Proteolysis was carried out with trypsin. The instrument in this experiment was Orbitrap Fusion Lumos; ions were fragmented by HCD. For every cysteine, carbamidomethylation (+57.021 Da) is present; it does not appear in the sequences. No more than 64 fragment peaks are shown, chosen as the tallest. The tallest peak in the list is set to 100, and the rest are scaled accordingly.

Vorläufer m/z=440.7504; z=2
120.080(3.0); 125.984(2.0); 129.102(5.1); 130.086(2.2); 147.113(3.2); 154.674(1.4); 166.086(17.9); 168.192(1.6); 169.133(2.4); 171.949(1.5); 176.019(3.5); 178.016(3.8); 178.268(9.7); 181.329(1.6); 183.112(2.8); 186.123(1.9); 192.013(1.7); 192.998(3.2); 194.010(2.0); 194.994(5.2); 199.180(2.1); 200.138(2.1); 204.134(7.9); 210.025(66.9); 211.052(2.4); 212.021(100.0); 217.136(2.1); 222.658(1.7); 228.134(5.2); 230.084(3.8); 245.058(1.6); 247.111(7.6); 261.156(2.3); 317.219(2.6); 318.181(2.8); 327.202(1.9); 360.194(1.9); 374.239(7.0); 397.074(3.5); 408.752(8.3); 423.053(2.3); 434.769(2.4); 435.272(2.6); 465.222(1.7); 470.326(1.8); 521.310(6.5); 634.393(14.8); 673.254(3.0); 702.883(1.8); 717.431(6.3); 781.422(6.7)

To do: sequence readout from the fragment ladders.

The neutral mass calculated from the precursor m/z 440.7504 and charge 2+ is 879.486 Da.

y series, C-terminal end first, starting from the mass of water plus a proton (19.018):
y1 147.113: +128.095 = K
y2 204.134: +57.021 = G
y3 317.219: +113.085 = L/I
y4 374.239: +57.020 = G
y5 521.310: +147.071 = F
y6 634.393: +113.083 = L/I
y7 781.422: +147.029 = M(+15.99)
Last y ion to MH+: 99.07 = V

b series | from N-terminus | start H+ (1.007):
b2 247.111: +246.104 = possibly M(+15.99) + V (order not shown)
b3 360.194: +113.083 = L/I

Assigned peptide VM(ox)LFGLGK, theoretical mass 879.489 Da. Telling L from I takes more than these masses.

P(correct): 99%
Matched peaks: 120.08 = imm(F) | 129.10 = y1-H2O | 130.09 = y1-NH3 | 147.11 = y1 | 183.11 = b2-CH4SO | 186.12 = y2-H2O | 204.13 = y2 | 247.11 = b2 | 261.16 = y5(2+) | 317.22 = y3 | 360.19 = b3 | 374.24 = y4 | 408.75 = prec-CH4SO(2+) | 521.31 = y5 | 634.39 = y6 | 717.43 = y7-CH4SO | 781.42 = y7